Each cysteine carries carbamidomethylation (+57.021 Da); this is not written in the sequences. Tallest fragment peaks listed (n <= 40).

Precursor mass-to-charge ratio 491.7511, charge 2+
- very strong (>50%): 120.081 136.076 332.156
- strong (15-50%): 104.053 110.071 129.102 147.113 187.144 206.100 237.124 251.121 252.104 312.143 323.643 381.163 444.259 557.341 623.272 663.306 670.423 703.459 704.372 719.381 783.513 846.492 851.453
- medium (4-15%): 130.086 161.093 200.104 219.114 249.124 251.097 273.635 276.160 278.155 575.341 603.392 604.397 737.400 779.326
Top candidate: MFESLVEK
P(correct): 98%
Mods: none
Neutral mass: 981.488 Da
Assigned peaks:
- y1, 147.113
- y5, 575.341
- y7, 851.453
- y1-H2O, 129.102
- y1-NH3, 130.086
- a2, 251.121
- immonium M, 104.053
- immonium F, 120.081

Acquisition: Experimental condition: organism: Plasmodium falciparum; strain: NF54; extract: streptavidin pull-down of biotinylated proteins; method: nanoLC-MS/MS Orbitrap Exploris 480 DDA positive mode. Digestion: trypsin. MS/MS fragmentation: HCD.